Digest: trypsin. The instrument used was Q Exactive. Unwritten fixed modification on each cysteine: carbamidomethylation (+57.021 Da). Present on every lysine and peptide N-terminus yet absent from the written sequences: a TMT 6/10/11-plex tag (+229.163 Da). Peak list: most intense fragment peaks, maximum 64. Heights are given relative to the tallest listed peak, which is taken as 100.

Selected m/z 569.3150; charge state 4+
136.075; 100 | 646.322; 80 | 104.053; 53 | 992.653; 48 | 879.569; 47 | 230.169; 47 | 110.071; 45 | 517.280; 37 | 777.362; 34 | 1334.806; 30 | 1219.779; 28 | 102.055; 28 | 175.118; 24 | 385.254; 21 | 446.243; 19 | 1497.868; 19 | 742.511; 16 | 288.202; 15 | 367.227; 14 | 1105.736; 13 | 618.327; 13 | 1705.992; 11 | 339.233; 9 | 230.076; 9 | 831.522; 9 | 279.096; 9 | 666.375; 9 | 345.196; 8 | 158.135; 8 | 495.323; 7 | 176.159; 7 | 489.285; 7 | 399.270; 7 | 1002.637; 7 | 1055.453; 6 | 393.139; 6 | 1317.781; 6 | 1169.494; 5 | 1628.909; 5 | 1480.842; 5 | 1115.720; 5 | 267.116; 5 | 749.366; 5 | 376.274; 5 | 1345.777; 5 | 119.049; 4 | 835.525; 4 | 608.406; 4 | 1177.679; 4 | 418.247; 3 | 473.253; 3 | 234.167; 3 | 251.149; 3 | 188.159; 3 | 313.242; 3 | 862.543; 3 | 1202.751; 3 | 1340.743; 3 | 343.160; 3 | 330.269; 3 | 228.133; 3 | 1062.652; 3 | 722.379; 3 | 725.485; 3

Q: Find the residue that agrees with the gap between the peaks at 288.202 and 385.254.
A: The spacing comes out at 97.052. That corresponds to proline (P), residue mass 97.053.

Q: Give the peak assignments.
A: 175.118 = y1 +R, 288.202 = y2 +L, 385.254 = y3 +P, 742.511 = y4 +K, 879.569 = y5 +H, 992.653 = y6 +L, 1105.736 = y7 +I, 1219.779 = y8 +N, 1334.806 = y9 +D, 1497.868 = y10 +Y, 1628.909 = y11 +M, 345.196 = b1 +D, 446.243 = b2 +T, 517.280 = b3 +A, 646.322 = b4 +E, 777.362 = b5 +M, 1055.453 = b7 +YD, 1169.494 = b8 +N, 725.485 = y4-NH3, 862.543 = y5-NH3, 1202.751 = y8-NH3, 1317.781 = y9-NH3, 1480.842 = y10-NH3, 418.247 = a2, 489.285 = a3, 618.327 = a4, 749.366 = a5, 228.133 = int(NI), 230.076 = int(DN), 251.149 = int(LH), 279.096 = int(YD), 343.160 = int(DNI), 393.139 = int(YDN), 495.323 = int(HK), 608.406 = int(LHK), 102.055 = immonium E, 104.053 = immonium M, 110.071 = immonium H, 136.075 = immonium Y, 230.169 = tag ion

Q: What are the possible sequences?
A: DTAEMYDNILHKPLR
Confidence: almost certain, 99%
Other possibilities: nothing close

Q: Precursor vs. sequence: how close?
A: From the calculated m/z, 569.3134, an error of +2.9 ppm follows.